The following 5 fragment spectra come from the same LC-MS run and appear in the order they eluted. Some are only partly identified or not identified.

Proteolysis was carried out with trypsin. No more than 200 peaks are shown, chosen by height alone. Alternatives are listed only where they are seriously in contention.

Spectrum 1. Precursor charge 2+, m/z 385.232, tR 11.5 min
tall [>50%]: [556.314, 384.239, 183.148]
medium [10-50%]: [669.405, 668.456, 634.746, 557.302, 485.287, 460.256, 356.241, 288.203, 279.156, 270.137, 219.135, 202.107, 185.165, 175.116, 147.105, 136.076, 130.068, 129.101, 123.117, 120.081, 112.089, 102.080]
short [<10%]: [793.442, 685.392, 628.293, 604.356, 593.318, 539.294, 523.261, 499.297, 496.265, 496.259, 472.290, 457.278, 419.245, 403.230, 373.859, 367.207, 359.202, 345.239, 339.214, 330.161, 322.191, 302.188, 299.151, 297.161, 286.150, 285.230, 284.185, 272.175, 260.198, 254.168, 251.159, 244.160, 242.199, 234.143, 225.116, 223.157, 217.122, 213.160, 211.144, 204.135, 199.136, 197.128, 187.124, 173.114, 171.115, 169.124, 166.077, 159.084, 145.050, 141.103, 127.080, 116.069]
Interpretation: IVPGDLR (prob. 0.70); else another sequence or form (prob. 0.30)
Precursor neutral mass: 768.449 Da
Assigned peaks:
175.116  y1
185.165  a2
213.160  b2
279.156  y5²⁺
288.203  y2
403.230  y3
460.256  y4
539.294  y5-H2O
557.302  y5

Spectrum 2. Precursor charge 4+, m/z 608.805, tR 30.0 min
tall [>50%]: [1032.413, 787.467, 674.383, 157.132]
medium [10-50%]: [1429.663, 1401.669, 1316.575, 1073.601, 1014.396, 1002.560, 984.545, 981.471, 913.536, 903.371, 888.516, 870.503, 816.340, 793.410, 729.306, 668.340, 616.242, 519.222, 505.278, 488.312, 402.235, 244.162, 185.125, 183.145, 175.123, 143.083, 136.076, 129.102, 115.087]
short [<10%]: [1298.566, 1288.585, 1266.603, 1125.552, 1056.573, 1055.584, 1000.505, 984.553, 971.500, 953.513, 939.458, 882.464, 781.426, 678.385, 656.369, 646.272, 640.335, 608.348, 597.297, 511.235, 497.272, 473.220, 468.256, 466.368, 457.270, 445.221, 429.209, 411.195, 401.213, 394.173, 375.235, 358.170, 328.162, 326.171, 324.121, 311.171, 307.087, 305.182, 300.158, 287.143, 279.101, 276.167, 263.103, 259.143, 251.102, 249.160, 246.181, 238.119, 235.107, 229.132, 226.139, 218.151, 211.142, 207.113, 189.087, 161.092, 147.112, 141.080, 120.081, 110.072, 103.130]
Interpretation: no confident match
Precursor neutral mass: 2431.191 Da
Seems to contain ions of: AAANTLGELVTR (2+, m/z 608.34): b2 143.083, y2 276.167, b4 328.162, y3 375.235, b5 429.209, y6 674.383, y7 787.467, y8 888.516, y9 1002.560, y10 1073.601

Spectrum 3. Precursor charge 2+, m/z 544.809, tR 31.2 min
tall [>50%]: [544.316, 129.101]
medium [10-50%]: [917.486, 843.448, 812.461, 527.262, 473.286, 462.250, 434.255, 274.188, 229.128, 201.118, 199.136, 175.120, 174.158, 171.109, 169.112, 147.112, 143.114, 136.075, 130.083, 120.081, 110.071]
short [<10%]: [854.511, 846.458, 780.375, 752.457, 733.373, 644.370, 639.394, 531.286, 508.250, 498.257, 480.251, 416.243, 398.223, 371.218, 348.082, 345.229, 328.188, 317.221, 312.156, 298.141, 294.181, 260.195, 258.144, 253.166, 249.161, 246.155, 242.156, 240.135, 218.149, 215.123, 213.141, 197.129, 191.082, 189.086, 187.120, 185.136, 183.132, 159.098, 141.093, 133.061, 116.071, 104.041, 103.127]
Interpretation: unassigned
Precursor neutral mass: 1087.603 Da

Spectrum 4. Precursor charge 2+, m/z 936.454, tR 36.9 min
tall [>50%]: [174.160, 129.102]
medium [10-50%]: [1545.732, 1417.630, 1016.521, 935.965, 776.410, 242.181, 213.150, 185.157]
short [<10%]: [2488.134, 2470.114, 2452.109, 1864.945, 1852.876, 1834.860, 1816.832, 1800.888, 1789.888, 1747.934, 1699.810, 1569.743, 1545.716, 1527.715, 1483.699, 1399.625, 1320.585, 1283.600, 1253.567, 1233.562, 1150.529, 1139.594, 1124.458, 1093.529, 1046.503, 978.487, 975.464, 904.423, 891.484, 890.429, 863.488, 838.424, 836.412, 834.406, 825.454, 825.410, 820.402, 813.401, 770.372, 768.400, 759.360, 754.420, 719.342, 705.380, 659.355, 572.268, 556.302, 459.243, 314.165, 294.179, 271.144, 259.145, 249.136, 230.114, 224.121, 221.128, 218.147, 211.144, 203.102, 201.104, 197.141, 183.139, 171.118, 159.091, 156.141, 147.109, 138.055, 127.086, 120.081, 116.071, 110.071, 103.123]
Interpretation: none found
Precursor neutral mass: 1870.893 Da

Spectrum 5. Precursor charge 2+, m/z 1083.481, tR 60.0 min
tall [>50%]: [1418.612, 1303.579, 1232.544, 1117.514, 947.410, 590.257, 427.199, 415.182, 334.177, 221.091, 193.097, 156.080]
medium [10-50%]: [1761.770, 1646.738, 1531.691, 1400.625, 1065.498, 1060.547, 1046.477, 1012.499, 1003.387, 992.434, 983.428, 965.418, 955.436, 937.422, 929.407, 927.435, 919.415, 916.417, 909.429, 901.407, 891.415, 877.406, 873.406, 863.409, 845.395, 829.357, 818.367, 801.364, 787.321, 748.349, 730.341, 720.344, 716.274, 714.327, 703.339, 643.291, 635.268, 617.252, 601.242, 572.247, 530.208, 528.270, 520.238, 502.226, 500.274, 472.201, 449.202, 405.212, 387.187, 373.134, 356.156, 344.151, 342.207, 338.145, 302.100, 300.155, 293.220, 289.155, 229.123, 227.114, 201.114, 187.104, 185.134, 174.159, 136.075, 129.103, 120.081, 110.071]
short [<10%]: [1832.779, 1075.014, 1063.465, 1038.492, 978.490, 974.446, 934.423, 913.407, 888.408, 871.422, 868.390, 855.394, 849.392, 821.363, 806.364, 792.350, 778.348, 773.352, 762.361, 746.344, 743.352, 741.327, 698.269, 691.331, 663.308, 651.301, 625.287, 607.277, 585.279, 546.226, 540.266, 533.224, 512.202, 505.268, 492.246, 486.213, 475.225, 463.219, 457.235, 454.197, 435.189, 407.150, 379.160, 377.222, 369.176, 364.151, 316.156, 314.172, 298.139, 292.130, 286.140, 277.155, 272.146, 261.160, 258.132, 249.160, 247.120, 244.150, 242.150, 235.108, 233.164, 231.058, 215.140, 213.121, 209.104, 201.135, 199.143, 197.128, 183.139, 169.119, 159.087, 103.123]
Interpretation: no peptide assigned
Precursor neutral mass: 2164.947 Da